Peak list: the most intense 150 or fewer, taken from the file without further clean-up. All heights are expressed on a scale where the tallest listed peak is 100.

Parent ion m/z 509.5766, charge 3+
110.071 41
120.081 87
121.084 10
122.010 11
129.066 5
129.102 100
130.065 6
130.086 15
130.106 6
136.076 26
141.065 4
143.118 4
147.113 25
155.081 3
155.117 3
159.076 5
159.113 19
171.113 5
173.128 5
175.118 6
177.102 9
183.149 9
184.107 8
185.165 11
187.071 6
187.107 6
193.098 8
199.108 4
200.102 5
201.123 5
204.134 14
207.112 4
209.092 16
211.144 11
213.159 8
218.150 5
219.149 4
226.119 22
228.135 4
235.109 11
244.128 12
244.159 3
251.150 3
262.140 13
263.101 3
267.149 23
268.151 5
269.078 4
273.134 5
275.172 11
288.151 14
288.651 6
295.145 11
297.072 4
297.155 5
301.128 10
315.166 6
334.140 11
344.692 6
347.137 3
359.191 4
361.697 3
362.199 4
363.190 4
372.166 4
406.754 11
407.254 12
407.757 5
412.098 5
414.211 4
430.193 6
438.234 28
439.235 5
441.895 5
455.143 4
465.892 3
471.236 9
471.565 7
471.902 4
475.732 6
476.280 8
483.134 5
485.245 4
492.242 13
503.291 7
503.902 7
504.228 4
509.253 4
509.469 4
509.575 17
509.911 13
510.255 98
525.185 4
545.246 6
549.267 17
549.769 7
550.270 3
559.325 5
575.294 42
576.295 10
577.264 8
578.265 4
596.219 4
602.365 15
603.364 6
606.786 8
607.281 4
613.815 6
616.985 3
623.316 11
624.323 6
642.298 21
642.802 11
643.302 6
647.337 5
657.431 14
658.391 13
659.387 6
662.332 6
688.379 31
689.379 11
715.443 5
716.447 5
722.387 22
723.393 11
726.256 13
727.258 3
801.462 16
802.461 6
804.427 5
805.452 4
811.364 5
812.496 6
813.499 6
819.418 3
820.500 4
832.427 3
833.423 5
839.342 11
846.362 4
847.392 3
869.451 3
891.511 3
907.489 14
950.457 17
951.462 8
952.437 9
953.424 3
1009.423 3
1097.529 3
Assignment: DKADFC[Methylthio]IIHYAGK
How sure: 99%
Mods: methylthio (MMTS) blocking on C6
Calculated monoisotopic mass: 1525.7058 Da
Matched intensity: 56%
Backbone bonds with an ion: 12 of 12
Assignments: 110.071 is immonium H; 120.081 is immonium F; 121.084 is immonium F isotope; 129.066 is AG internal; 129.102 is y1-H2O; 130.086 is y1-NH3; 130.106 is y1-H2O isotope; 136.076 is immonium Y; 147.113 is y1; 159.076 is AD-CO internal; 187.071 is AD internal; 187.107 is y2-NH3; 204.134 is y2; 207.112 is YA-CO internal; 226.119 is b2-H2O; 235.109 is YA internal; 244.128 is b2; 251.150 is IH internal; 263.101 is DF internal; 269.078 is FC[Methylthio]-CO internal; 273.134 is HY-CO internal; 275.172 is y3; 288.151 is y5 2+; 288.651 is y5 2+ isotope; 297.072 is FC[Methylthio] internal; 297.155 is b3-H2O; 301.128 is HY internal; 315.166 is b3; 334.140 is ADF internal; 344.692 is y6 2+; 372.166 is HYA internal; 412.098 is DFC[Methylthio] internal; 414.211 is IHY internal; 430.193 is b4; 438.234 is y4; 439.235 is y4 isotope; 471.236 is y12 3+; 475.732 is y8 2+; 483.134 is ADFC[Methylthio] internal; 503.902 is precursor-NH3 3+; 509.575 is precursor 3+; 509.911 is precursor 3+ isotope; 525.185 is DFC[Methylthio]I internal; 545.246 is b9 2+; 549.267 is y9 2+; 549.769 is y9 2+ isotope; 550.270 is y9 2+ 2nd isotope; 575.294 is y5; 576.295 is y5 isotope; 577.264 is b5; 578.265 is b5 isotope; 606.786 is y10 2+; 642.298 is y11 2+; 642.802 is y11 2+ isotope; 643.302 is y11 2+ 2nd isotope; 688.379 is y6; 689.379 is y6 isotope; 726.256 is b6; 727.258 is b6 isotope; 801.462 is y7; 802.461 is y7 isotope; 839.342 is b7; 950.457 is y8; 951.462 is y8 isotope; 1097.529 is y9

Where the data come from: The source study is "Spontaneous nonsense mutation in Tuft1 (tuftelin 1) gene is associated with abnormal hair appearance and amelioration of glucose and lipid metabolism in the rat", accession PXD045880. Taxonomy: Rattus norvegicus. Sample conditions: strain: BXH6 recombinant inbred; material: liver; genotype: wild type. Peptides were generated by digestion with trypsin. Note that the data were acquired on Orbitrap Exploris 480 with HCD fragmentation.